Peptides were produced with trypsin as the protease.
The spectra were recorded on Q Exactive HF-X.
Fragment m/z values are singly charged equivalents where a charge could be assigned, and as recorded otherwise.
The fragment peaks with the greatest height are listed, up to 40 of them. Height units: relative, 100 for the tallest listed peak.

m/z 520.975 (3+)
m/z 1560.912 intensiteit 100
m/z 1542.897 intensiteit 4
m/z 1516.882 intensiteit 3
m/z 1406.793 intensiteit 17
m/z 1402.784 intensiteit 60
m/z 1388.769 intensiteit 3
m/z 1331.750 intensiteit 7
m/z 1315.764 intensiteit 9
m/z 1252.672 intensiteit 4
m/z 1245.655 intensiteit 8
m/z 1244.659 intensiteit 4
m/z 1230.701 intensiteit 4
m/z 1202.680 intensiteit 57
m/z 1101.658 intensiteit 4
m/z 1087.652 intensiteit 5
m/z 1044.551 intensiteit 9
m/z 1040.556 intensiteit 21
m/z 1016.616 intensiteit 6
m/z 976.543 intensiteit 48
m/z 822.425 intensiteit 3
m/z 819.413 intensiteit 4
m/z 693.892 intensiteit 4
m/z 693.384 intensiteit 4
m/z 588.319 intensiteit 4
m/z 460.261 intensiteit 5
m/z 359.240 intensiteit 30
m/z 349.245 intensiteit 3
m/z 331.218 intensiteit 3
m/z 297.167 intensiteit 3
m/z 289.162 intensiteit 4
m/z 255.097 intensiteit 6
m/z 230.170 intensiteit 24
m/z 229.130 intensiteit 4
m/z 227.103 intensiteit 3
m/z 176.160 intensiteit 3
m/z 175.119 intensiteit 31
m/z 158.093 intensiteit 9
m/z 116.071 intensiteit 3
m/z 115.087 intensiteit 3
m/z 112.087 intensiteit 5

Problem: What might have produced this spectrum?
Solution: [TMT6plex]-TEQAK[TMT6plex]ADLAR (secure, 99%)

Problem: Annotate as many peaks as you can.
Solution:
y1 +R 175.119
y3 +LA 359.240
y8 1101.658
y9 +E 1230.701
b1 +[TMT6plex]-T 331.218
b2 +E 460.261
b3 +Q 588.319
b5 +AK[TMT6plex] 1016.616
b6 +A 1087.652
b7 +D 1202.680
b8 +L 1315.764
y1-NH3 158.093
y2-NH3 229.130
precursor 1560.912
imm(R-NH3) 112.087
whole tag 230.170

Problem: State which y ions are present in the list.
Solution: y1, y3, y8 and y9.

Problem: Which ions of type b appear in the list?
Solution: b1, b2, b3, b5, b6, b7 and b8.

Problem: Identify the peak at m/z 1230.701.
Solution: The annotation at m/z 1230.701 is y9, which stands for the last 9 residues (EQAKADLAR), charge 1+.